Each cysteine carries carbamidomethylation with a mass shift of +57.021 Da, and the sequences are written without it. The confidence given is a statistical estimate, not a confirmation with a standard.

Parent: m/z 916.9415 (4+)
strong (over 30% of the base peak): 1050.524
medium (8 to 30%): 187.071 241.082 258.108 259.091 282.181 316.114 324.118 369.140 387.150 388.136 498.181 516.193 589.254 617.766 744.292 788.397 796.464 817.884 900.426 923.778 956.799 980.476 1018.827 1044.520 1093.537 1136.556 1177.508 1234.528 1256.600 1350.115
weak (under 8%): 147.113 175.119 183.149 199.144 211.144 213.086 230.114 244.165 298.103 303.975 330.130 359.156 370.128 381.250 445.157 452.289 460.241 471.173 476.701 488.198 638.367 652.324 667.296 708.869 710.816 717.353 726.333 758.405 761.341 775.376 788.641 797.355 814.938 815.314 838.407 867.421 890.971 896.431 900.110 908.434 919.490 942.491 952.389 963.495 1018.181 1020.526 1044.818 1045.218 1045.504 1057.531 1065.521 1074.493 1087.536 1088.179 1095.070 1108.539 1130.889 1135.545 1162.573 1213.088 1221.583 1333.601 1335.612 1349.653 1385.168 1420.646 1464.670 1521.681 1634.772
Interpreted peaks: y1 at 175.119 | PL-28 internal at 183.149 | GE internal at 187.071 | PL internal at 211.144 | a3 at 230.114 | EE-18 internal at 241.082 | b3 at 258.108 | EE internal at 259.091 | PLA internal at 282.181 | GEE-18 internal at 298.103 | GEE internal at 316.114 | a4 at 359.156 | b4-18 at 369.140 | EEE-18 internal at 370.128 | PLAV internal at 381.250 | b4 at 387.150 | EEE internal at 388.136 | GEEE internal at 445.157 | PLAVA internal at 452.289 | a5 at 488.198 | b5-18 at 498.181 | b5 at 516.193 | y10^2 at 589.254 | y11^2 at 617.766 | PLAVAW internal at 638.367 | y12^2 at 667.296 | y13^2 at 710.816 | b7 at 726.333 | y14^2 at 761.341 | y22^3 at 775.376 | b8 at 797.355 | y15^2 at 817.884 | y16^2 at 867.421 | b9 at 896.431 | y25^3 at 900.110 | y26^3 at 923.778 | y27^3 at 956.799 | y28^3 at 980.476 | y29^3 at 1018.181 | y30^3 at 1050.524 | y20^2 at 1065.521 | y31^3 at 1093.537 | b11-18 at 1135.545 | y32^3 at 1136.556 | y22^2 at 1162.573 | y10 at 1177.508 | y23^2 at 1213.088 | y11 at 1234.528 | y24^2 at 1256.600 | y12 at 1333.601 | y25^2 at 1349.653 | y26^2 at 1385.168 | y13 at 1420.646 | y14 at 1521.681 | y15 at 1634.772
First choice: AGEEEPLAVAWSTHGPADLVLTSVGPQ[+0.9840]HAGTYSCR
Certainty: 25%
Also possible: none
Observed mass: 3663.737 Da

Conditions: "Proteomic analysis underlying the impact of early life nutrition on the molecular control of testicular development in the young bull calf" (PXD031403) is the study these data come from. Derived from Bos taurus. Recorded for this sample: material: testes parenchyma. Enzyme used for proteolysis: trypsin. Fragmentation was carried out by HCD, with Q Exactive as the instrument.